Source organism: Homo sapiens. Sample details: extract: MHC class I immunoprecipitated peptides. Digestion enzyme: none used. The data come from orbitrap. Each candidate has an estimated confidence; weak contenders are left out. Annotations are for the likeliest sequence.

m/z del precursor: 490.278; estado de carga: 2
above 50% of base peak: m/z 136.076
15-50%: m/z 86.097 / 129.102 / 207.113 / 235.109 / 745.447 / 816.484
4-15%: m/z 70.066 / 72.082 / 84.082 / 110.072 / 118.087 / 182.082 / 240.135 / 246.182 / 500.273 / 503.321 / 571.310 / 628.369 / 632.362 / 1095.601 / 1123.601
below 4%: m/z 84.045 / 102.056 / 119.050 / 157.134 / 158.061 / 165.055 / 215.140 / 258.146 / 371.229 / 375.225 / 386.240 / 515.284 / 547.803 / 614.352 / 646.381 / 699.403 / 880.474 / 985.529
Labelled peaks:
* 72.082 = imm(V)
* 84.045 = imm(E-H2O)
* 84.082 = imm(K-NH3)
* 86.097 = imm(L/I)
* 102.056 = imm(E)
* 118.087 = y1
* 136.076 = imm(Y)
* 207.113 = a2
* 235.109 = b2
* 240.135 = internal EK-H2O
* 246.182 = y2
* 258.146 = internal EK
* 371.229 = internal LEK
* 375.225 = y3
* 386.240 = internal KEK
* 500.273 = internal LEKE
* 503.321 = y4
* 515.284 = internal EKEK
* 614.352 = y5-H2O
* 632.362 = y5
* 745.447 = y6
* 816.484 = y7
Peptide: YALEKEKV
Certainty: 99%
Mods: none
Elemental formula: C45H74N10O14
Bond coverage: 7 of 7
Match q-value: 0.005
Observed mass: 978.541 Da